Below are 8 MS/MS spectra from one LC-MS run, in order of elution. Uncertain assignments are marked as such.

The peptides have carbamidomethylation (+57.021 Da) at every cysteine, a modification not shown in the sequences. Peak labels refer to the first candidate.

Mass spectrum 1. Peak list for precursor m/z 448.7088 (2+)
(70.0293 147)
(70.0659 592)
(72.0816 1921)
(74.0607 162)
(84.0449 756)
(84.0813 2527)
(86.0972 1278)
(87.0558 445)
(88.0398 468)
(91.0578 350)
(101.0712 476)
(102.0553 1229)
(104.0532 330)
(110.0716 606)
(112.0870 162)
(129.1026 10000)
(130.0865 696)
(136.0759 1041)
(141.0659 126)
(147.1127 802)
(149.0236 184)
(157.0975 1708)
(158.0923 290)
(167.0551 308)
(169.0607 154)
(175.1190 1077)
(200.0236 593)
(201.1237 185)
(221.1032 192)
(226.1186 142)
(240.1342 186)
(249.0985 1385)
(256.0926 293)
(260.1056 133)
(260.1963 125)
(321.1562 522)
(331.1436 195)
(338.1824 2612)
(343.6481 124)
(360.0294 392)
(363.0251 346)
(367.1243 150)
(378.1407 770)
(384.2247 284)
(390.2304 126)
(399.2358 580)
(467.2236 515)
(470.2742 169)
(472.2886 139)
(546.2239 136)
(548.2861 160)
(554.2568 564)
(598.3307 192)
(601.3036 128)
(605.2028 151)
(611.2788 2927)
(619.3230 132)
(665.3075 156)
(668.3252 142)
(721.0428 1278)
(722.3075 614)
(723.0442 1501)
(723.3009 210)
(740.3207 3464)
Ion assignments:
y1 175.1190
y2 338.1824
y3 467.2236
y4 554.2568
y5 611.2788
y6 740.3207
b2 157.0975
y1-NH3 158.0923
y2-NH3 321.1562
y6-NH3 723.3009
a2 129.1026
imm(V) 72.0816
imm(E-H2O) 84.0449
imm(E) 102.0553
imm(R-NH3) 112.0870
imm(Y) 136.0759
Top hit: GVEGSEYR, near certain
PTMs: none | Precursor mass error: -0.6 ppm

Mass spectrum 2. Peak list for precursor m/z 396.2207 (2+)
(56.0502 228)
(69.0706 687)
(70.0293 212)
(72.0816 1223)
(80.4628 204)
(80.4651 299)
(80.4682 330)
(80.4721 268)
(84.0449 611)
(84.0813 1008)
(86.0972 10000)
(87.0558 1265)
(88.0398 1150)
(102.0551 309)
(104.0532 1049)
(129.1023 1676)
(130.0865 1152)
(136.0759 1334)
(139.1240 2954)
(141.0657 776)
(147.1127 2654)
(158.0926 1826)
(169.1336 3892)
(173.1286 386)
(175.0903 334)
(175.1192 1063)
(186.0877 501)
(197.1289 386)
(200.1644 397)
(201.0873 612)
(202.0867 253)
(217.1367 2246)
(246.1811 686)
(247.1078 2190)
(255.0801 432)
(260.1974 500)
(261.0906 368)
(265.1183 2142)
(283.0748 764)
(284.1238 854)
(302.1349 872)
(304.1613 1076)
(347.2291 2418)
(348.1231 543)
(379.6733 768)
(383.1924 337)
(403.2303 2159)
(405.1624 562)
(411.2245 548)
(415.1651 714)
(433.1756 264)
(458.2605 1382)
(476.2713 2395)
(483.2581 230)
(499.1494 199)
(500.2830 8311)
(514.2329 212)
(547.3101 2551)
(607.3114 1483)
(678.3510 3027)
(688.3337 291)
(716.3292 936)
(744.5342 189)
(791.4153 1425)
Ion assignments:
y1 147.1127
y2 246.1811
y3 347.2291
y4 476.2713
y5 547.3101
y6 678.3510
y1-H2O 129.1023
y1-NH3 130.0865
y4-H2O 458.2605
a2 217.1367
AET-H2O internal 284.1238
AET internal 302.1349
MAET internal 433.1756
imm(V) 72.0816
imm(E-H2O) 84.0449
imm(K-NH3) 84.0813
imm(L/I) 86.0972
imm(E) 102.0551
imm(M) 104.0532
Top hit: IMAETVK, near certain
PTMs: none | Precursor mass error: +1.2 ppm

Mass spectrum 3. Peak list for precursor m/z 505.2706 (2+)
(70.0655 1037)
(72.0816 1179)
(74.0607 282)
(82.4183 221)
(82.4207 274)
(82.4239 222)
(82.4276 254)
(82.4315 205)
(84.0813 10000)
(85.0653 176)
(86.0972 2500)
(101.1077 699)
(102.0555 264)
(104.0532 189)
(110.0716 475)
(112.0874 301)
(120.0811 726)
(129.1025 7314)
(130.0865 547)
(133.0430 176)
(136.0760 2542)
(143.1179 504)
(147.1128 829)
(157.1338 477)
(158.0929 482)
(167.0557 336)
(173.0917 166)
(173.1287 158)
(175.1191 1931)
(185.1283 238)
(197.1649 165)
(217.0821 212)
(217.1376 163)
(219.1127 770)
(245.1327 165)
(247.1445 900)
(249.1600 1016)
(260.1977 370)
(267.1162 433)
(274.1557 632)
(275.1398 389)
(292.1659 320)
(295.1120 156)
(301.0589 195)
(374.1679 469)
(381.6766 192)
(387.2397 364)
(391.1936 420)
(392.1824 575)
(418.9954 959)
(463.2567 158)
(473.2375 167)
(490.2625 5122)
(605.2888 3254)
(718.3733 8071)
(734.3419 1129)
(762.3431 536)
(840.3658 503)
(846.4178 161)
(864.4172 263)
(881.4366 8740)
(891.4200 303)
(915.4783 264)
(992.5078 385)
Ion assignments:
y1 175.1191
y3 391.1936
y4 490.2625
y5 605.2888
y6 718.3733
y7 881.4366
b2 292.1659
y1-NH3 158.0929
y3-NH3 374.1679
y4-NH3 473.2375
y7-NH3 864.4172
b2-H2O 274.1557
b2-NH3 275.1398
b3-H2O 387.2397
a1 101.1077
SE internal 217.0821
YLD internal 392.1824
imm(V) 72.0816
imm(K-NH3) 84.0813
imm(L/I) 86.0972
imm(E) 102.0555
imm(R-NH3) 112.0874
imm(Y) 136.0760
Top hit: KYLDVSER, near certain
PTMs: none | Precursor mass error: +2.6 ppm

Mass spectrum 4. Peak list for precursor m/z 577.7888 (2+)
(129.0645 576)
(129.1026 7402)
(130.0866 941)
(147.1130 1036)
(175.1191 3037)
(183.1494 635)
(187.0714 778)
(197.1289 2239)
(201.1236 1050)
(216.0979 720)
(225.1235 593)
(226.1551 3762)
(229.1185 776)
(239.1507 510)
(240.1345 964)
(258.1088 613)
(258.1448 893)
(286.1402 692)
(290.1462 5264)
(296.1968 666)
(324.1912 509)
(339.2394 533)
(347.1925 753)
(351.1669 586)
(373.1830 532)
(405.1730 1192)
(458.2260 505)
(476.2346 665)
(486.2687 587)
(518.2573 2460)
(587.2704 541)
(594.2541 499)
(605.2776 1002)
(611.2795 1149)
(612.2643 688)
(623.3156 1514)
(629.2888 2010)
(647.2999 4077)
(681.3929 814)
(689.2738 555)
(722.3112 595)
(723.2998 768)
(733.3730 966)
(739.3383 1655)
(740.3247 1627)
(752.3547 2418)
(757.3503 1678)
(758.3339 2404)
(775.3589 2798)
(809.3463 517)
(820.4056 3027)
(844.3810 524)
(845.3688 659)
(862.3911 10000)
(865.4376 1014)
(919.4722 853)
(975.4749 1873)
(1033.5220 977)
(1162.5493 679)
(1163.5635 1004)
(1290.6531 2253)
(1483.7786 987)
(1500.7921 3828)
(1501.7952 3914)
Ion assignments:
y1 175.1191
y5 623.3156
y6 752.3547
y7 865.4376
y9-H2O^2 518.2573
Top hit: TSTIEYTPSR, very likely
PTMs: none | Precursor mass error: +1.3 ppm
Likely co-fragmented peptide: QKENEQISQELDDR (3+), giving y2 290.1462, y3 405.1730, b5 629.2888, y5 647.2999, b6 757.3503, y6 775.3589, y7 862.3911, y8 975.4749

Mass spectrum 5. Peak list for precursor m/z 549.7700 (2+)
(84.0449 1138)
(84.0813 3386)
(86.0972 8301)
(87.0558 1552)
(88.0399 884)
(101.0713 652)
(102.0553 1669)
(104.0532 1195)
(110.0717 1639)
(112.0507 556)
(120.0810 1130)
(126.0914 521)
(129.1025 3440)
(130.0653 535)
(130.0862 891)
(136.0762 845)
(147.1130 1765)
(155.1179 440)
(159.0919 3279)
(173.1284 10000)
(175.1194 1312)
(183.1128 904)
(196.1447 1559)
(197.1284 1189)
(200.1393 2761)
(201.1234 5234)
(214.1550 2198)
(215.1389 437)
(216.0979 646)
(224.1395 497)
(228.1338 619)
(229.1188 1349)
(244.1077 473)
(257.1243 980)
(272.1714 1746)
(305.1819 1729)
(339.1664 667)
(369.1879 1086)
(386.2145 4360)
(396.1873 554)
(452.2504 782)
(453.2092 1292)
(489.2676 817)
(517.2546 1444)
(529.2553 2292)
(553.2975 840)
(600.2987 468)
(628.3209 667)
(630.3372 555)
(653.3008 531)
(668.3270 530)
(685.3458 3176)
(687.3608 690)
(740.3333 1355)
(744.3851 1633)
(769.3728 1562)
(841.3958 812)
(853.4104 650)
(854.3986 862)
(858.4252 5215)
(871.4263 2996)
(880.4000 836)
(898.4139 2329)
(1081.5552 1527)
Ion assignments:
y1 147.1130
y3 305.1819
y4 452.2504
y5 553.2975
y6 668.3270
y7 769.3728
y8 898.4139
b2 201.1234
y1-H2O 129.1025
y1-NH3 130.0862
y2-H2O 200.1393
y8-H2O 880.4000
b2-H2O 183.1128
a2 173.1284
imm(E-H2O) 84.0449
imm(K-NH3) 84.0813
imm(L/I) 86.0972
imm(D) 88.0399
imm(E) 102.0553
imm(F) 120.0810
Top hit: SLETDTFSAK, near certain
PTMs: none | Precursor mass error: +1.3 ppm
Likely co-fragmented peptide: QINGGLMPGGR (2+), giving y1 175.1194, y4 386.2145, y5 517.2546, y6 630.3372, y7 687.3608, y8 744.3851, y9 858.4252

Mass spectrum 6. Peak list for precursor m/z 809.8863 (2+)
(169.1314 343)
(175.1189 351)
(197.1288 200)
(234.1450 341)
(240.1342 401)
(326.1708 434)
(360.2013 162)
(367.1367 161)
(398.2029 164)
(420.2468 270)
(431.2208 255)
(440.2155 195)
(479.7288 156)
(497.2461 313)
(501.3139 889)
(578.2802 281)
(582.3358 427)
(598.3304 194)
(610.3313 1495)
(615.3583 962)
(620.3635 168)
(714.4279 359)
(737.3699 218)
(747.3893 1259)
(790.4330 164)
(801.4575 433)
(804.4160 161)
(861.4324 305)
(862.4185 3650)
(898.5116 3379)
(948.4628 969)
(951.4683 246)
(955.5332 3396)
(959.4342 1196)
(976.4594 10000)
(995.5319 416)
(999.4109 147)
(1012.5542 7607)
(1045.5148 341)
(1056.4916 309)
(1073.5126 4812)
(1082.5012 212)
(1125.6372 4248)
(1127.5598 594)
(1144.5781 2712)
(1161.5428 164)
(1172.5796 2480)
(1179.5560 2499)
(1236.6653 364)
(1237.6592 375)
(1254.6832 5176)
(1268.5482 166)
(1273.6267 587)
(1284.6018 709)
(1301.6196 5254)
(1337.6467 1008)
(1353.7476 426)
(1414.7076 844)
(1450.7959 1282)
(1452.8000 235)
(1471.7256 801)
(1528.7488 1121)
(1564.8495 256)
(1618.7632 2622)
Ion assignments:
y2 234.1450
y4 420.2468
y6 620.3635
y9 951.4683
y10 1082.5012
y11 1179.5560
b4 440.2155
b9 999.4109
y8-H2O 804.4160
y11-H2O 1161.5428
b12-H2O 1268.5482
prec 1618.7632
Top hit: [-17.0265]-QAEKPMESDSISVSK, very likely
PTMs: cyclisation to pyroglutamate on the N-terminus | Precursor mass error: +1.5 ppm
Likely co-fragmented peptide: DRGPALHDNPVELGGPSVNPTKR (3+), giving y1 175.1189, b5 497.2461, y4 501.3139, b6 610.3313, y5 615.3583, y6 714.4279, b7 747.3893, y7 801.4575, b8 862.4185, y8 898.5116, y9 955.5332, b9 976.4594, y10 1012.5542, b10 1073.5126, y11 1125.6372, b11 1172.5796, y12 1254.6832, b12 1301.6196, y13 1353.7476, b13 1414.7076, y14 1450.7959, b14 1471.7256, b15 1528.7488, y15 1564.8495

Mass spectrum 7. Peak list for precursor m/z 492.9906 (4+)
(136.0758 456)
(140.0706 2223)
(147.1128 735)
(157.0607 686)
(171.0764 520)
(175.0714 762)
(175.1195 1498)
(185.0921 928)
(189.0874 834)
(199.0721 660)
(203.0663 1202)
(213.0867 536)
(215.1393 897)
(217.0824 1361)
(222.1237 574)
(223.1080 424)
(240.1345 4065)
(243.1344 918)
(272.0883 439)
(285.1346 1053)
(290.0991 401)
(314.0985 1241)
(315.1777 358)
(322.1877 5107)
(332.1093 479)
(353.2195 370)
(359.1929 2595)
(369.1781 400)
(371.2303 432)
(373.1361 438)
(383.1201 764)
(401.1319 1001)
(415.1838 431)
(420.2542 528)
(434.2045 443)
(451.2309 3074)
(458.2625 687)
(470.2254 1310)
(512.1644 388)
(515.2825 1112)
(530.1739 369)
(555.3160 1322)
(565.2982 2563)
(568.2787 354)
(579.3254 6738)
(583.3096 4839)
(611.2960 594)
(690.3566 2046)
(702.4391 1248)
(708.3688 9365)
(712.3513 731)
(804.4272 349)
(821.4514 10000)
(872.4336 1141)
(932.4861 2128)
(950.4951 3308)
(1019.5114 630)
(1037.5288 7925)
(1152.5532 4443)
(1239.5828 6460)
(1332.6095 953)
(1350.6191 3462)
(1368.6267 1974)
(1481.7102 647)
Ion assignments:
y1 175.1195
y2 322.1877
y3 451.2309
y4 579.3254
y5 708.3688
y6 821.4514
y7 950.4951
y8 1037.5288
y9 1152.5532
y10 1239.5828
y11 1368.6267
y12 1481.7102
y3-NH3 434.2045
y5-H2O 690.3566
y6-NH3 804.4272
y7-H2O 932.4861
y8-H2O 1019.5114
y10-H2O^2 611.2960
y11-H2O 1350.6191
b2-H2O 213.0867
b4-H2O 470.2254
b5-H2O 583.3096
b6-H2O 712.3513
SD-CO internal 175.0714
ES-CO internal 189.0874
ES-H2O internal 199.0721
SD internal 203.0663
IE-CO internal 215.1393
ES internal 217.0824
IE internal 243.1344
SDS-H2O internal 272.0883
SDS internal 290.0991
ESD-H2O internal 314.0985
ESD internal 332.1093
EKI-H2O internal 353.2195
TEK internal 359.1929
EKI internal 371.2303
KIES internal 458.2625
Top hit: ETEKIESDSELEKEFR, near certain
PTMs: none | Precursor mass error: +0.5 ppm

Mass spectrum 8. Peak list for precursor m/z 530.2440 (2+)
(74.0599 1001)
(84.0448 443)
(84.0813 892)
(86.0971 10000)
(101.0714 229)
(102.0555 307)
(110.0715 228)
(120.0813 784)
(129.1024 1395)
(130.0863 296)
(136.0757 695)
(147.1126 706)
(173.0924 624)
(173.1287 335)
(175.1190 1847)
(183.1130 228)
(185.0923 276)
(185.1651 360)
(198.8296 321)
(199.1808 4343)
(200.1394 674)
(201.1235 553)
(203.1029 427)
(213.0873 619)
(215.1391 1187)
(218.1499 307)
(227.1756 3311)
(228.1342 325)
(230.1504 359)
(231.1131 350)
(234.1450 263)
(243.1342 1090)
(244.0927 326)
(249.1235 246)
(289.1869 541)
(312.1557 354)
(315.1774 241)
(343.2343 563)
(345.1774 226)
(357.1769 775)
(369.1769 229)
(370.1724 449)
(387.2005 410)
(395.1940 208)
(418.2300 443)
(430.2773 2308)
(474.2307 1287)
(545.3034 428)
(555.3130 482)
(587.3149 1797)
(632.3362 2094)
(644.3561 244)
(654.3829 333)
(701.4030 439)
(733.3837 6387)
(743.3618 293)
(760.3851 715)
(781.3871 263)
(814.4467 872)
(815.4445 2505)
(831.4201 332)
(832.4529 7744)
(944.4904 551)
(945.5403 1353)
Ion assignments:
y1 147.1126
y1-H2O 129.1024
y1-NH3 130.0863
b2-H2O 213.0873
a1 74.0599
a2 203.1029
imm(E-H2O) 84.0448
imm(K-NH3) 84.0813
imm(E) 102.0555
imm(Y) 136.0757
Top hit: TETYTWMK, toss-up
Likely co-fragmented peptide: TKLPDVTANDLEAAK (3+), giving y2 218.1499, b2 230.1504, y3 289.1869, b3 343.2343, y4 418.2300, b5 555.3130, b6 654.3829, y7 760.3851, y8 831.4201

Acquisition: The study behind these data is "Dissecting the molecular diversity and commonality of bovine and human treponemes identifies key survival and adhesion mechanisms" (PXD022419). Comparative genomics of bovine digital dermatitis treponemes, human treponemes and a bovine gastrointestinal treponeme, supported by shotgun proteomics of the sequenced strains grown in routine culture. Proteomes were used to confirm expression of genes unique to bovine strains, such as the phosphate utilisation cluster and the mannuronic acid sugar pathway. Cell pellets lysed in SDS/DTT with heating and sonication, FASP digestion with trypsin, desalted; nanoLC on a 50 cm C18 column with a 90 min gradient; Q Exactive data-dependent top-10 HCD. Sample conditions: organism: Treponema phagedenis; material: cell pellet. Digest: trypsin. Measurements were performed with Q Exactive as the instrument.